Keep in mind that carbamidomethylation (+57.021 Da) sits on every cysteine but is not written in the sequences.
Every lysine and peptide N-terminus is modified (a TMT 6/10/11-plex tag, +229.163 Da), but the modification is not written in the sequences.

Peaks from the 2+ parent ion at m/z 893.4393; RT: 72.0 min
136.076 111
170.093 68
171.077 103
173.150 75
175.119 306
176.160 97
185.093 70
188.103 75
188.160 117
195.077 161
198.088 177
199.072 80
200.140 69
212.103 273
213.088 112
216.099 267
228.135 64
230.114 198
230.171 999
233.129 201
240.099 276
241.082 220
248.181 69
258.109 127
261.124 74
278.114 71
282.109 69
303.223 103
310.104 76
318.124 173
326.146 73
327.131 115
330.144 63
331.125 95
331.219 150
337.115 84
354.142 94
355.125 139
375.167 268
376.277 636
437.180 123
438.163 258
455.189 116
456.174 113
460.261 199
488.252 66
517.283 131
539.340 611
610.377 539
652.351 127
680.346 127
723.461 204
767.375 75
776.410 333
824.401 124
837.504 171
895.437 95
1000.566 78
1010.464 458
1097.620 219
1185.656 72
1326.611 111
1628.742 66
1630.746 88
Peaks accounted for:
mz,ion
175.119,y1
776.410,y6
1326.611,y12
331.219,b1
460.261,b2
517.283,b3
680.346,b4
767.375,b5
824.401,b6
895.437,b7
1010.464,b8
318.124,y2-NH3
303.223,a1
652.351,a4
198.088,int(SGA-H2O)
216.099,int(SGA)
331.125,int(SGAD)
136.076,Imm-Y
230.171,intact tag
First choice: TEGYSGADITNICR (very high)
Calculated monoisotopic mass: 1784.8566 Da
Precursor error: +4.2 ppm
Bonds covered: 9 of 13
Protein: Katanin p60 ATPase-containing subunit A-like 1 (Katnal1, Q8K0T4)
Protein positions: 410-423
Residues the ladder does not order: I9-C13

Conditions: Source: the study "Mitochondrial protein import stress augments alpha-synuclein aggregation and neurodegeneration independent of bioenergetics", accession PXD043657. The sample originates from Mus musculus. Conditions of this sample: material: spinal cord, Triton X-100 insoluble fraction; extract: 0.5% Triton X-100 insoluble fraction. Digestion of the proteins employed trypsin. The instrument used was Orbitrap Fusion Lumos.